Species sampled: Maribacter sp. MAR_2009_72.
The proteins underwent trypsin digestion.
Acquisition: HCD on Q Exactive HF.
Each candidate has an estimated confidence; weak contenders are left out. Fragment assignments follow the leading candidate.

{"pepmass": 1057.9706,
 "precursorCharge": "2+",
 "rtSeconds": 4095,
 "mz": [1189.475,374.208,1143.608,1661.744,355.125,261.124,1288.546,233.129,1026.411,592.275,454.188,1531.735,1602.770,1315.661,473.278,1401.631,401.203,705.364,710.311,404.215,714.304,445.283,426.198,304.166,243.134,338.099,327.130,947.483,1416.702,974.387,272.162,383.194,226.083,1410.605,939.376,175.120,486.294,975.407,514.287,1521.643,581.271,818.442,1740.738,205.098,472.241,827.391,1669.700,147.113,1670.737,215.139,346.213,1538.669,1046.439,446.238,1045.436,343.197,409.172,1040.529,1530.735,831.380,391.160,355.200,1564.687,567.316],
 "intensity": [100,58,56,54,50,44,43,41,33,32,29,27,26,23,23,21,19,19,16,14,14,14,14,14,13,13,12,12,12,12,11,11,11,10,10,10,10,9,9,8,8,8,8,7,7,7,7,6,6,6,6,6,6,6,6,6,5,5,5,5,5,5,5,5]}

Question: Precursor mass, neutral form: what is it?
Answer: Neutral mass = 2 × (m/z − 1.00728) = 2113.927 Da.

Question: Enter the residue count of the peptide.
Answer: Number of residues: 17.

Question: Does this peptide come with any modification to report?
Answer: Yes, as follows: cyclisation to pyroglutamate on the N-terminus.

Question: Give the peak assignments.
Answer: 175.120: y1 +R; 304.166: y2 +E; 581.271: y4 +YN; 710.311: y5 +E; 939.376: y7 +ND; 1026.411: y8 +S; 1189.475: y9 +Y; 1288.546: y10 +V; 1401.631: y11 +L; 1564.687: y12 +Y; 1661.744: y13 +P; 831.380: y13^2+; 226.083: b2 +(-17.03)-QN; 355.125: b3 +E; 454.188: b4 +V; 714.304: b6 +PY; 827.391: b7 +L; 338.099: b3-NH3; 327.130: a3; 426.198: a4; 233.129: int PY-CO; 261.124: int PY; 374.208: int PYL; 473.278: int VPYL

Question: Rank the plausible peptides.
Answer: (-17.03)-QNEVPYLVYSNDEYNER 99%